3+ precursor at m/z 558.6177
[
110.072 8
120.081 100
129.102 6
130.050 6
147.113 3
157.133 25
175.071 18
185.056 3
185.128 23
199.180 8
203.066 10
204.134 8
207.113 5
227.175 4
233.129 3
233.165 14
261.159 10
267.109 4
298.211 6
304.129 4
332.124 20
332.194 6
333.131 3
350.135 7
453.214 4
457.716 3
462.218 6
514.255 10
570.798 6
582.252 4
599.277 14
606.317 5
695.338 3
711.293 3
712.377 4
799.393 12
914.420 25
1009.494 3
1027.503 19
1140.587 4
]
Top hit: DSFLALLDSLHEEGK 99%
Elemental formula: C74H116N18O26; From protein: LD24714p (Prp40, Q9VQK5); Protein's organism: Drosophila melanogaster; Observed mass: 1672.831 Da
Fragment ions:
[
110.072 8 [imm(H)]
120.081 100 [imm(F)]
129.102 6 [y(1)-H2O]
130.050 6 [unassigned]
147.113 3 [y(1)]
157.133 25 [int LA-CO]
175.071 18 [a(2)]
185.056 3 [b(2)-H2O]
185.128 23 [int LA]
199.180 8 [int LL-CO]
203.066 10 [b(2)]
204.134 8 [y(2)]
207.113 5 [unassigned]
227.175 4 [int LL]
233.129 3 [unassigned]
233.165 14 [int FL-CO]
261.159 10 [int FL]
267.109 4 [int HE]
298.211 6 [int LAL]
304.129 4 [unassigned]
332.124 20 [b(3)-H2O]
332.194 6 [int FLA]
333.131 3 [unassigned]
350.135 7 [b(3)]
453.214 4 [unassigned]
457.716 3 [y(8)²⁺]
462.218 6 [y(4)]
514.255 10 [y(9)²⁺]
570.798 6 [y(10)²⁺]
582.252 4 [y(5)-NH3]
599.277 14 [y(5)]
606.317 5 [y(11)²⁺]
695.338 3 [y(6)-NH3]
711.293 3 [unassigned]
712.377 4 [unassigned]
799.393 12 [y(7)]
914.420 25 [y(8)]
1009.494 3 [y(9)-H2O]
1027.503 19 [y(9)]
1140.587 4 [y(10)]
]

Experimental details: The sample was prepared from Drosophila melanogaster. Digest: trypsin. Precursors were fragmented using HCD; instrument: Q Exactive.